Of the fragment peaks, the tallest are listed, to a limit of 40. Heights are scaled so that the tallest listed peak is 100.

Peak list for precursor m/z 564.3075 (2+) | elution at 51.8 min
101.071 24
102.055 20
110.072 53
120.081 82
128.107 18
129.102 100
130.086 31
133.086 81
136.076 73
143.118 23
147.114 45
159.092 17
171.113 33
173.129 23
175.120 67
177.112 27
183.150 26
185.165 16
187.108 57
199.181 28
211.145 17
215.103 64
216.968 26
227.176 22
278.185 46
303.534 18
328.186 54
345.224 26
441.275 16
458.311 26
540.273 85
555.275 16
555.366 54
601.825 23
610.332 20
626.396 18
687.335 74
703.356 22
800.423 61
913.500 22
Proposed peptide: DVLLFPHMR
Match confidence: almost certain
Alternatives: none in contention
Mods: none
Chemical formula: C52H82N14O12S
Precursor error: +4.2 ppm
Matched intensity: 44%
Backbone bonds with an ion: 5 of 8
Neutral mass: 1126.600 Da
Residues the ladder does not order: D1-V2, P6-M8
Peak annotations: {"y1": 175.12, "y4": 540.27, "y5": 687.34, "y6": 800.42, "y7": 913.50, "b2": 215.10, "b3": 328.19, "b4": 441.28, "a2": 187.11, "LL-CO internal": 199.18, "LL internal": 227.18, "imm. H": 110.07, "imm. F": 120.08}

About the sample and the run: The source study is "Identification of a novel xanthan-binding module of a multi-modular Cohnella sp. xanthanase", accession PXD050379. This sample is of Cohnella sp. origin. The sample: strain: 56 VKM B-36720; genome: JAZDQE000000000; material: culture supernatant (secretome); extract: in-gel tryptic digest. The protease here was trypsin. Peptides were fragmented with HCD and the spectra were recorded on Q Exactive HF.